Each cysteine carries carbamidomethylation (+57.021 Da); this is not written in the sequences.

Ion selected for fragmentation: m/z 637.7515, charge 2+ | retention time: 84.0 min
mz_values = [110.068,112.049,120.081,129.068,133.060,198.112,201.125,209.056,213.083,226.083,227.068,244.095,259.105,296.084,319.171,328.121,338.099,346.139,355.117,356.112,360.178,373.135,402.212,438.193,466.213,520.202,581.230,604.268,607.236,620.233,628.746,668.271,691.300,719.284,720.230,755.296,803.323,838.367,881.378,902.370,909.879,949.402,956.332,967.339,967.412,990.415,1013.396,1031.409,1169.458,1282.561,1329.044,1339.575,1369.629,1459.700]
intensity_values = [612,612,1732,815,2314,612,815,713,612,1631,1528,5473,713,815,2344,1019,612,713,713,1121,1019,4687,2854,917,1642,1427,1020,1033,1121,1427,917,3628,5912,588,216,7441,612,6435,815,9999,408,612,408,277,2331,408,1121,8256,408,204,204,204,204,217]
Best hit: DQEFSSDM[+15.9949]GSR
Est. probability: 0.99
Elemental formula: C49H75N15O23S | Calculated monoisotopic mass: 1273.4881 Da | Bond coverage: 7 of 10 | Residues whose order the peaks leave open: D1-Q2, G9-R11
Marked peaks: 319.171 (y3) | 466.213 (y4) | 581.230 (y5) | 668.271 (y6) | 755.296 (y7) | 902.370 (y8) | 1031.409 (y9) | 244.095 (b2) | 373.135 (b3) | 520.202 (b4) | 607.236 (b5) | 956.332 (b8) | 402.212 (y4-CH4SO) | 604.268 (y6-CH4SO) | 691.300 (y7-CH4SO) | 838.367 (y8-CH4SO) | 967.412 (y9-CH4SO) | 1013.396 (y9-H2O) | 226.083 (b2-H2O) | 227.068 (b2-NH3) | 356.112 (b3-NH3) | 628.746 (p-H2O²⁺) | 120.081 (Imm-F)

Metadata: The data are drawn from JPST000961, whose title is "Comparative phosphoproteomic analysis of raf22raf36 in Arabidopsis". The material is from Arabidopsis thaliana. Proteolysis was carried out with trypsin. The instrument was TripleTOF 5600.